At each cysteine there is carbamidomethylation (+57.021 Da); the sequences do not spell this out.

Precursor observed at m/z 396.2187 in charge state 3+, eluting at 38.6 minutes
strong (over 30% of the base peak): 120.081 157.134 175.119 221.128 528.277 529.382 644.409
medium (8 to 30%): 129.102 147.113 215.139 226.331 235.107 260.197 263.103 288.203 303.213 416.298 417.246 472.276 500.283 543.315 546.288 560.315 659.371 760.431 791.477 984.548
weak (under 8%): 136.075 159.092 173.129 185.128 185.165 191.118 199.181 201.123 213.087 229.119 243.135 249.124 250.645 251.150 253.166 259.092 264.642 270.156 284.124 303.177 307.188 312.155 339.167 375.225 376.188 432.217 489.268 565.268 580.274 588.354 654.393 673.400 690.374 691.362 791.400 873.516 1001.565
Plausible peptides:
1) LREEIEELR 99%
Mods: none
Calculated mass: 1185.6354 Da
Precursor mass error: -0.9 ppm
Matched intensity: 20%
Bonds covered: 5 of 8
Organism: Rattus norvegicus
Interpreted peaks: [(175.119, "y(1)"), (191.118, "b(3)-H2O 2+"), (253.166, "b(2)-NH3"), (264.642, "b(4) 2+"), (288.203, "y(2)"), (417.246, "y(3)"), (500.283, "a(4)"), (528.277, "b(4)"), (546.288, "y(4)"), (659.371, "y(5)")]

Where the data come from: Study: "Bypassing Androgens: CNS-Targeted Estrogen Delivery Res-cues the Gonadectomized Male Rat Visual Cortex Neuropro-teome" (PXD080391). Organism: Rattus norvegicus. Experimental condition: strain: Brown Norway; material: visual cortex. Peptides were generated by digestion with trypsin. Mass spectrometer used: Orbitrap Exploris 480.